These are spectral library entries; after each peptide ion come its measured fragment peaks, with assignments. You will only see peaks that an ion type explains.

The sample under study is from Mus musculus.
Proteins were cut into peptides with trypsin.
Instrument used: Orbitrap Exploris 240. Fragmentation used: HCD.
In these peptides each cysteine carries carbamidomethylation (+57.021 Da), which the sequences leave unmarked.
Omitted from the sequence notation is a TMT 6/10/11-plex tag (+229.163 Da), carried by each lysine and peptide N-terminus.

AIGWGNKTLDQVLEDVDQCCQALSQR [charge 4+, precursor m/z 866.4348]
133.041 14 immonium C(cam)
159.089 7 immonium W
175.116 28 y1
187.105 8 internal DV-CO
215.099 5 internal DV
215.136 8 internal TL
230.166 25 intact tag
243.130 7 internal LE
244.089 16 internal DQ
245.073 5 internal ED
289.092 9 internal QC
301.202 16 b1
303.173 11 y2
358.155 11 internal LED
373.177 5 y3-NH3
390.204 61 y3
414.285 15 b2
449.120 6 internal QCC
471.306 13 b3
503.285 30 y4
574.321 30 y5
593.352 28 b7^2+
634.870 9 b8-H2O^2+
643.875 26 b8^2+
657.382 11 b4
685.349 8 y6-NH3
700.416 19 b9^2+
702.377 21 y6
714.402 7 b5
757.928 82 b10^2+
758.429 91 b10^2+ M+1
821.956 91 b11^2+
822.457 100 b11^2+ M+1
862.405 34 y7
871.489 45 b12^2+
871.991 58 b12^2+ M+1
928.031 16 b13^2+
992.552 8 b14^2+
993.053 15 b14^2+ M+1
1022.433 28 y8
1041.552 5 b15-NH3^2+
1050.063 30 b15^2+
1050.565 49 b15^2+ M+1
1133.463 12 y9-NH3
1150.489 16 y9
1157.108 8 b17^2+
1157.609 14 b17^2+ M+1
1265.514 24 y10
Match confidence: 0.99

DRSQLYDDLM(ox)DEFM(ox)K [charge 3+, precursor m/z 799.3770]
120.079 8 immonium F
136.074 11 immonium Y
230.166 19 intact tag
345.192 4 b1
358.693 4 b4^2+
376.270 20 y1
394.118 3 internal YDD
415.233 3 b5^2+
459.306 26 y2-CH4SO
496.764 6 b6^2+
523.303 6 y2
554.277 31 b7^2+
588.322 3 b3
602.784 3 b8-H2O^2+
606.371 24 y3-CH4SO
611.789 100 b8^2+
668.330 13 b9^2+
670.370 4 y3
699.350 12 b4-NH3
716.377 4 b4
735.410 16 y4-CH4SO
778.044 3 precursor-CH4SO^3+
801.463 4 a5
812.433 12 b5-NH3
829.459 4 b5
850.437 15 y5-CH4SO
914.433 3 y5
1090.514 3 b7-NH3
1107.546 8 b7
1205.544 7 b8-NH3
1222.569 20 b8
1335.649 3 b9
1533.717 3 b11-CH4SO
Match confidence: 0.99

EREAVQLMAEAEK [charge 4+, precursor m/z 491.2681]
173.089 12 internal EA-CO
183.074 2 internal EA-H2O
201.084 11 internal EA
230.167 20 intact tag
244.154 8 y2-H2O^2+
358.195 3 b4^2+
376.270 59 y1
407.729 6 b5^2+
471.757 100 b6^2+
487.300 10 y2-H2O
505.311 36 y2
528.298 67 b7^2+
576.347 34 y3
593.817 41 b8^2+
615.337 4 y9-H2O^2+
627.319 4 b3-NH3
629.336 17 b9^2+
687.377 8 y4-H2O
693.853 10 b10^2+
698.354 3 b4-NH3
705.387 7 y4
758.410 2 y5-H2O
776.420 7 y5
786.451 3 a5
797.422 5 b5-NH3
814.451 7 b5
914.511 3 a6
925.481 4 b6-NH3
942.505 18 b6
1027.595 6 a7
1038.563 3 b7-NH3
1055.590 9 b7
Match confidence: 0.95

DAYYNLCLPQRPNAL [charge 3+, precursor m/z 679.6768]
112.085 4 immonium R-NH3
132.100 4 y1
133.041 20 immonium C(cam)
136.074 52 immonium Y
198.120 2 internal PQ-CO
212.100 5 internal PN
226.115 7 internal PQ
230.166 4 intact tag
246.123 7 internal LC-CO
274.118 3 internal LC
278.109 7 internal YN
283.136 4 internal PNA
345.192 8 b1
382.214 13 internal PQR
388.234 6 a2
389.709 2 y7-NH3^2+
398.221 7 y7^2+
414.228 6 y4
416.228 27 b2
551.294 15 a3
553.300 6 y5-NH3
570.327 7 y5
579.289 86 b3
593.305 4 internal PQRPN
664.342 5 internal PQRPNA
681.355 3 y6-NH3
698.383 10 y6
714.354 11 a4
742.348 48 b4
778.407 7 y7-NH3
795.433 100 y7
828.395 10 a5
856.390 73 b5
908.516 17 y8
941.477 6 a6
969.471 16 b6
1068.544 15 y9
1101.507 3 a7
1129.501 5 b7
1181.625 2 y10
Match confidence: 0.99